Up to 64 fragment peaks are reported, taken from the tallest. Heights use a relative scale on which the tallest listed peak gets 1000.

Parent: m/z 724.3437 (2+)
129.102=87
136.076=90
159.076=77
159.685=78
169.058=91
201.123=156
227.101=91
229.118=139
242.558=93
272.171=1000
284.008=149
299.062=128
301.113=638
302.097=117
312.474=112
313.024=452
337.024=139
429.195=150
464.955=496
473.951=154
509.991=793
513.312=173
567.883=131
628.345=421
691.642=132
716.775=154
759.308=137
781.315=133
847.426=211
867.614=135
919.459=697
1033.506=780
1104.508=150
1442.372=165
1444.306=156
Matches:
#1 AN(+0.98)DINYQDQIPR (95%)
Modifications: deamidation on N2 | Chemical formula: C61H94N18O23 | Calculated monoisotopic mass: 1446.6739 Da | Intensity explained: 39% | From protein: Protein fem-1 homolog B (FEM1B, Q9UK73) | Location: 607-618 | Organism: Homo sapiens | Neutral mass: 1446.673 Da | Order not shown by the fragments: A1-D3, Y6-Q7, Q9-I10, P11-R12
Explained peaks:
mz,ion
272.171,y2
513.312,y4
628.345,y5
919.459,y7
1033.506,y8
302.097,b3
169.058,b2-H2O
159.076,a2
136.076,imm(Y)

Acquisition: Taxon: Homo sapiens. The digestion used trypsin. Method used for fragmentation: HCD.